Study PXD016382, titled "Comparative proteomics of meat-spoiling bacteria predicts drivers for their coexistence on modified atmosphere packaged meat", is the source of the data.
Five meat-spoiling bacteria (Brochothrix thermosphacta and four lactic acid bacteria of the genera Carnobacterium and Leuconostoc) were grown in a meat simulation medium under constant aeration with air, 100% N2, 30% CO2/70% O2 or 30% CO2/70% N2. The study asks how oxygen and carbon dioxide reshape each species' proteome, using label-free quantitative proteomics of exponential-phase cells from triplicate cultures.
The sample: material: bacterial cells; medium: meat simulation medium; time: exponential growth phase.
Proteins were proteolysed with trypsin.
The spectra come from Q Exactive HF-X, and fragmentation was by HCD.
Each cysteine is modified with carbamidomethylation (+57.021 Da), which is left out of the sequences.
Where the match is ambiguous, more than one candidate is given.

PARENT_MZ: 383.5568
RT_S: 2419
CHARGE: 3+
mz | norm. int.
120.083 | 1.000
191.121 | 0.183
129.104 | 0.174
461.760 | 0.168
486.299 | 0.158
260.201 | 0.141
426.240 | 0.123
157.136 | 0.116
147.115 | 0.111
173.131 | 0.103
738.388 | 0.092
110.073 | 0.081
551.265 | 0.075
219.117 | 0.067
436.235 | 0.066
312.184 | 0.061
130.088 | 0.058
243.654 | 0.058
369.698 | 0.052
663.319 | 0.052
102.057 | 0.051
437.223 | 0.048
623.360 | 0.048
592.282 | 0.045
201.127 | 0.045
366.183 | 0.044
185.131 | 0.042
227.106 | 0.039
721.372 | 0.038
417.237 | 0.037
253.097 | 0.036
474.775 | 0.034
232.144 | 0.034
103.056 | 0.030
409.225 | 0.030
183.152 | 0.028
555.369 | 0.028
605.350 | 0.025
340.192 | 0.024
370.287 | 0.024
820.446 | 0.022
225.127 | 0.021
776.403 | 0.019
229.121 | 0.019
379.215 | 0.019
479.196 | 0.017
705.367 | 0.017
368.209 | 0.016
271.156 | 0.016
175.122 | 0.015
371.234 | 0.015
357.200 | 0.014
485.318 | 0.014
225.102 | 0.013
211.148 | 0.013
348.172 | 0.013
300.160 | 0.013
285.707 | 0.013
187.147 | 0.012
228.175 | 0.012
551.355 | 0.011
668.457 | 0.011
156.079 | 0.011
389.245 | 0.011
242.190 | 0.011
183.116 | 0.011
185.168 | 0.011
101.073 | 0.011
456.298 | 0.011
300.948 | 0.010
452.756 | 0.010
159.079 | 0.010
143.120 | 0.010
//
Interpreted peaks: 175.122: y1+ +R | 232.144: y2+ +G | 379.215: y3+ +F | 436.235: y4+ +G | 551.265: y5+ +N(+0.98) | 721.372: y7+ +GI | 820.446: y8+ +V | 474.775: y9++ +K | 201.127: b2+ +TV | 485.318: b5+ +KVG | 183.116: b2-H2O+ | 173.131: a2+ | 120.083: Imm-F
Sequence: TVKVGIN(+0.98)GFGR
How sure: probable, 95%
Mods: deamidation on N7
Calculated mass: 1147.6350 Da
Mass error: +11.8 ppm
Explained intensity: 36%
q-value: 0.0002